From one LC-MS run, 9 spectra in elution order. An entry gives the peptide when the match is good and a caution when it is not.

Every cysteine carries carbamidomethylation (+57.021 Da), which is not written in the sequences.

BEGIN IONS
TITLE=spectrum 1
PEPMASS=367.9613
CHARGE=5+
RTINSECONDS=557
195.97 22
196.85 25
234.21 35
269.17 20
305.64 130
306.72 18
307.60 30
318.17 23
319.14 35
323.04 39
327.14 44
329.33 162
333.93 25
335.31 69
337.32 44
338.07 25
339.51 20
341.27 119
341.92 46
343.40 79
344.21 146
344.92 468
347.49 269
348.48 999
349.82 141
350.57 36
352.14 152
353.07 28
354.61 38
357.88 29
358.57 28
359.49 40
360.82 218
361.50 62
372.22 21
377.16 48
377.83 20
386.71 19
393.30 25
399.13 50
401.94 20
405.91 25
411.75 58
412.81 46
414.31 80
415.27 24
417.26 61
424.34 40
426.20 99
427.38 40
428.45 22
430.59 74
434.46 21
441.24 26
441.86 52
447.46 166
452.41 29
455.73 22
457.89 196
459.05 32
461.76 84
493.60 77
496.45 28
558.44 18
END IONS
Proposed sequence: RS(+79.97)HSSSEASEHRETR - 35% or RSHS(+79.97)SSEASEHRETR - 35% or RSHSS(+79.97)SEASEHRETR - 25%
Taxon: Mus musculus
Neutral mass: 1834.770 Da
Fragment annotation under the best match:
305.64  y7^3
329.33  y8^3
348.48  prec-98^5
349.82  y5^2
414.31  y6^2
426.20  b7^2 or b11^3
457.89  y7^2
461.76  b8^2

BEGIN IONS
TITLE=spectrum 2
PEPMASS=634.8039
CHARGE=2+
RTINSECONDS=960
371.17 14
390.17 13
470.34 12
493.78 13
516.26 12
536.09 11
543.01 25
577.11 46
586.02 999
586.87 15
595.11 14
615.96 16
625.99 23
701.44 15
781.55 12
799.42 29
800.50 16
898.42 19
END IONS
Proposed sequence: LAADVGKGS(+79.97)SQR - 85% or something else - 15%
PTMs: phosphorylation on S9
Precursor error: +0.8 ppm
Bonds covered: 3 of 11
Taxon: Mus musculus
Neutral mass: 1267.593 Da
Fragment annotation:
390.17  y3
516.26  y5-98
543.01  y10^2
586.02  prec-98^2
625.99  prec-18^2
701.44  y7-98
799.42  y7

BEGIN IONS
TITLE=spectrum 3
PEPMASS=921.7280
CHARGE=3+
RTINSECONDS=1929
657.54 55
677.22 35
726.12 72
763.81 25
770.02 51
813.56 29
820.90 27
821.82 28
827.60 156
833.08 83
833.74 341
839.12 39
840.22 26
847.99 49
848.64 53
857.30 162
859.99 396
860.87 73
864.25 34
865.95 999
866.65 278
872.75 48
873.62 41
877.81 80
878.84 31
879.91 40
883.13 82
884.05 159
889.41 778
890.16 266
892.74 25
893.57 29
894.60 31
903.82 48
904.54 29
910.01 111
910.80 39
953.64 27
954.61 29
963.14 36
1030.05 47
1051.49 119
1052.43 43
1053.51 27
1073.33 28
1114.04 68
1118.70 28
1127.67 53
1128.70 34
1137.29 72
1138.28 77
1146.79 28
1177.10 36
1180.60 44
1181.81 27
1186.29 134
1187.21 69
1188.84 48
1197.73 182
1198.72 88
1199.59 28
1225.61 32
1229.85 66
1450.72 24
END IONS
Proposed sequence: APHSPESPGHSDNPQSSPDSLEAS(+79.97)PR - 70% or APHSPESPGHSDNPQSSPDS(+79.97)LEASPR - 25%
Taxon: Mus musculus
Neutral mass: 2762.162 Da
Fragment annotation under the best match:
857.30  b17^2
865.95  y24^3
884.05  y16^2
889.41  prec-98^3
1051.49  y9
1052.43  y9 iso1
1138.28  y10
1180.60  y23-98^2
1186.29  y22^2
1197.73  b24-98^2

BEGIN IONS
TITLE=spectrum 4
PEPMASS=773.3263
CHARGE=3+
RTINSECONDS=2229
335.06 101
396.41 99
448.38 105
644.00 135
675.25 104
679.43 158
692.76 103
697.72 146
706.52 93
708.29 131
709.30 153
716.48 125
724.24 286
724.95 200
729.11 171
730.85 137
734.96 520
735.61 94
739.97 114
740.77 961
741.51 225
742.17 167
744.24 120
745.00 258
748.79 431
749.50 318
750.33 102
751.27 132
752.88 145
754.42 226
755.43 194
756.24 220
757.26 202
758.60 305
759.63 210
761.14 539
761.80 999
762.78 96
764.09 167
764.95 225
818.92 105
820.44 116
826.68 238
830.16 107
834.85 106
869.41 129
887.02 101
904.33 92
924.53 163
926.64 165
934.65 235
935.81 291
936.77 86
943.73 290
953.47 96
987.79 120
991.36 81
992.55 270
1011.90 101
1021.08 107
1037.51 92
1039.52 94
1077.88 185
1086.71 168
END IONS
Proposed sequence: RAS(+79.97)VSTNQDTDENDQELGMK - 55% or RASVS(+79.97)TNQDTDENDQELGMK - 40%
Taxon: Mus musculus
Neutral mass: 2316.957 Da
Fragment annotation under the best match:
335.06  y3
448.38  y4
644.00  b12-98^2
692.76  b12^2
697.72  y12^2
740.77  prec-98^3
749.50  b13^2
758.60  b14-98^2
761.80  y13^2
818.92  y14^2
820.44  y7
869.41  y15^2
887.02  b16-98^2
924.53  b8
935.81  b16^2
992.55  b17^2
1021.08  b18^2
1039.52  b9
1086.71  b19^2

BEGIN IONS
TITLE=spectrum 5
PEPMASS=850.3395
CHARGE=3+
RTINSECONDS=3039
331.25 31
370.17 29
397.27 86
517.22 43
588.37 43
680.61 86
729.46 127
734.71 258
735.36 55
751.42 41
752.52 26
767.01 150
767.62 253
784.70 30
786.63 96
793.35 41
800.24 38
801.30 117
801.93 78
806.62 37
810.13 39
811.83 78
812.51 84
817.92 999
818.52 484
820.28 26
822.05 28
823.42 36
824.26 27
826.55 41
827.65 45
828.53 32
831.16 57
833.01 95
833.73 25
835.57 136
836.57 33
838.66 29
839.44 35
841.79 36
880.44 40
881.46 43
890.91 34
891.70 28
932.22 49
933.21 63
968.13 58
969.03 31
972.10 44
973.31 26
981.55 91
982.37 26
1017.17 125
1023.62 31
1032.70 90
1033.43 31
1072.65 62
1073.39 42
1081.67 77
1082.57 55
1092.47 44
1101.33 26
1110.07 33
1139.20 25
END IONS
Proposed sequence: SYHEAYEPDYGGGYS(+79.97)PSYDRR - 95%
PTMs: phosphorylation on S15
Precursor error: -0.1 ppm
Bonds covered: 9 of 20
Taxon: Mus musculus
Neutral mass: 2547.997 Da
Fragment annotation:
331.25  y2
370.17  b3-18
397.27  y6^2
517.22  b4
588.37  b5
680.61  y12-98^2
729.46  y12^2
751.42  b6
767.01  y19^3
793.35  y6
817.92  prec-98^3
835.57  y14^2
880.44  b7
981.55  y16^2
1017.17  y17^2
1032.70  y18-98^2
1081.67  y18^2
1092.47  b9
1110.07  b19^2
1139.20  b20-98^2

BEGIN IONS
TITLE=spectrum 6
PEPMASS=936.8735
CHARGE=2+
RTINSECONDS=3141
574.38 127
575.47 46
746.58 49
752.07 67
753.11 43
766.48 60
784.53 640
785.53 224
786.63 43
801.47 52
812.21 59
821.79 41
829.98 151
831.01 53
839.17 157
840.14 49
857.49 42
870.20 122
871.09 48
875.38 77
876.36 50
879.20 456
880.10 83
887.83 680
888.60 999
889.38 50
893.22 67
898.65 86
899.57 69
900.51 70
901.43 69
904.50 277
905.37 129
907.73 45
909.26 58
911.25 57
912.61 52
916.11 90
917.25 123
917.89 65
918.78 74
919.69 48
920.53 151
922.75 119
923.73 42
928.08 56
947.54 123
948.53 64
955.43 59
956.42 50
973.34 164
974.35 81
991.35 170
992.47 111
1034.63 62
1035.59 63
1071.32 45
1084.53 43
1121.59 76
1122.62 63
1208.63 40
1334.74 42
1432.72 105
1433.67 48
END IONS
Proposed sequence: S(+79.97)SSVGS(+79.97)SSSYPISSAGPR - 20% or SS(+79.97)SVGS(+79.97)SSSYPISSAGPR - 15% or SSS(+79.97)VGS(+79.97)SSSYPISSAGPR - 15% or S(+79.97)SS(+79.97)VGSSSSYPISSAGPR - 10% or something else - 40%
Neutral mass: 1871.732 Da
Fragment annotation under the best match:
574.38  y6
575.47  y6 iso1
784.53  y8
785.53  y8 iso1
839.17  b8
840.14  b8 iso1
887.83  prec-98^2
947.54  y9
948.53  y9 iso1
991.35  b10-98
992.47  b10-98 iso1
1034.63  y10
1071.32  b10-18
1121.59  y11
1122.62  y11 iso1
1208.63  y12
1334.74  y14-98
1432.72  y14

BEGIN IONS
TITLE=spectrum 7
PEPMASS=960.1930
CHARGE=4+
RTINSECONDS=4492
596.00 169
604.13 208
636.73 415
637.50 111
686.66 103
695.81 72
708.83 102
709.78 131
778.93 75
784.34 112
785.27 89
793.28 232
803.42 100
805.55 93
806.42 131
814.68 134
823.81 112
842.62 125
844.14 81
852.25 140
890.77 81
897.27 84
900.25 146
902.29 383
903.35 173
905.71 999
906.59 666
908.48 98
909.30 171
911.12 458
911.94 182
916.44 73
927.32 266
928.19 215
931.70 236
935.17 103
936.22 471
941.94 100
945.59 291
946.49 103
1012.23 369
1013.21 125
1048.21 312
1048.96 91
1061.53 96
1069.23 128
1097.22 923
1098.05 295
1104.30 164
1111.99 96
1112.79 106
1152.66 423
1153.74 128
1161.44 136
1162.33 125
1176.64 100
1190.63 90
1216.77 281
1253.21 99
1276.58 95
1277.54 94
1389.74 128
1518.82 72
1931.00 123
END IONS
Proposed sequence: DWRDETVGTTDLQQGIDPGAVS(+79.97)PEPGKDHAAQGPGR - 90%
PTMs: phosphorylation on S22
Precursor error: +1.0 ppm
Bonds covered: 13 of 35
Taxon: Mus musculus
Neutral mass: 3836.743 Da
Fragment annotation:
596.00  y12^2
636.73  y19^3
695.81  b12^2
708.83  y14^2
793.28  y8
803.42  b6
852.25  b15^2
902.29  b7
903.35  b7 iso1
905.71  y18^2 or y19-98^2
908.48  y9
945.59  y19-18^2
1012.23  y20^2
1048.21  y22-98^2
1097.22  y22^2
1161.44  b10
1162.33  b10 iso1
1190.63  y12
1276.58  b11
1277.54  b11 iso1
1389.74  y27^2 or b12
1931.00  b17

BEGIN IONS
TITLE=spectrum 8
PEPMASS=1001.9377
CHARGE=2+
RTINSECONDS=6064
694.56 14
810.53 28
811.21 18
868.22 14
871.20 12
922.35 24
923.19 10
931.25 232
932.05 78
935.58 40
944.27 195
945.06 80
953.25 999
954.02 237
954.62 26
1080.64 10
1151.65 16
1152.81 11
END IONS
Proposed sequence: TS(+79.97)DSHEDAGTLDFSSLLK - 55% or T(+79.97)SDSHEDAGTLDFSSLLK - 20% or TSDS(+79.97)HEDAGTLDFSSLLK - 10%
Taxon: Mus musculus
Neutral mass: 2001.861 Da
Fragment annotation under the best match:
810.53  y15^2
922.35  y8
953.25  prec-98^2

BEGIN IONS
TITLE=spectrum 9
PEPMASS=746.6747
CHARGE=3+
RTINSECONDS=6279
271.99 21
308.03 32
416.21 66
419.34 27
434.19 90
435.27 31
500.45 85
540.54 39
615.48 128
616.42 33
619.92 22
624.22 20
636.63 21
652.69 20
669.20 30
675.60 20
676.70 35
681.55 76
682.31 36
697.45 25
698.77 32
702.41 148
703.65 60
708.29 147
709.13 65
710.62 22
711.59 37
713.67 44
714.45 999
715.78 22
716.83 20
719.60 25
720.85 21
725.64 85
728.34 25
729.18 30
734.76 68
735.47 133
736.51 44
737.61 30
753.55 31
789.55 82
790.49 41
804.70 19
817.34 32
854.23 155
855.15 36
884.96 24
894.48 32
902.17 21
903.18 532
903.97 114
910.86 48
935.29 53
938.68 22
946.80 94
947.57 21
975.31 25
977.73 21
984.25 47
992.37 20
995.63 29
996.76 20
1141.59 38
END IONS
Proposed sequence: TFGGAPGFS(+79.97)LGS(+79.97)PLSSPVFPR - 45% or TFGGAPGFSLGS(+79.97)PLS(+79.97)SPVFPR - 40% or TFGGAPGFSLGS(+79.97)PLSS(+79.97)PVFPR - 10%
Taxon: Mus musculus
Neutral mass: 2237.002 Da
Fragment annotation under the best match:
419.34  y3
434.19  b5
435.27  b5 iso1
500.45  y9^2 or y4-18
615.48  y5
616.42  y5 iso1
702.41  y6
714.45  prec-98^3
725.64  b14^2
735.47  b8
736.51  b8 iso1
789.55  y7
790.49  y7 iso1
854.23  y16-98^2 or y15^2
903.18  y16^2
938.68  y17^2
946.80  y19-98^2
995.63  y19^2
1141.59  b12-98

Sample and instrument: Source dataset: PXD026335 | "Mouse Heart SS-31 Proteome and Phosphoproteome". The sample analysed here came from Mus musculus. The study asks how aging changes the heart proteome and phosphoproteome in mice, and whether the mitochondria-targeted peptide elamipretide (SS-31) reverses these changes. Hearts from young mice, old mice, and old mice treated with elamipretide for 8 weeks were analysed by label-free shotgun proteomics. Recorded for this sample: material: heart; extract: phosphopeptide enrichment (Fe-IMAC); method: LTQ Orbitrap Velos, CID ion trap MS/MS. The protease here was trypsin. Fragmented by CID. The fragment scans are low resolution (about ±0.5 m/z).